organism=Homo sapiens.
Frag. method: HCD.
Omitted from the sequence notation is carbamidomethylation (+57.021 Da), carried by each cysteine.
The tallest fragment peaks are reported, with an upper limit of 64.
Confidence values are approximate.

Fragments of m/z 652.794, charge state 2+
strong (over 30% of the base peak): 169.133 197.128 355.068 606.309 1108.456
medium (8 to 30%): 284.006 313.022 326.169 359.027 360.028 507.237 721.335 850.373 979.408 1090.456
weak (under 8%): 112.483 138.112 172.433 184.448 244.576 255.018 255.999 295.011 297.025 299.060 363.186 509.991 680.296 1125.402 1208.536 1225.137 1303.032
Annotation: 363.186 y3, 507.237 y5, 606.309 y6, 721.335 y7, 850.373 y8, 979.408 y9, 1108.456 y10, 197.128 b2, 326.169 b3, 1090.456 y10-H2O, 169.133 a2
Peptide call: PVEEEDVGSSEK (99%)
Chemical formula: C53H85N13O25 | Calculated monoisotopic mass: 1303.5780 Da | Share of listed intensity explained: 64% | Bond coverage: 7 of 11 | Source protein: Tripartite motif-containing protein 16 (TRIM16, O95361) | Position in protein: 39-50 | Order taken from the database: P1-V2, G8-S9, S10-K12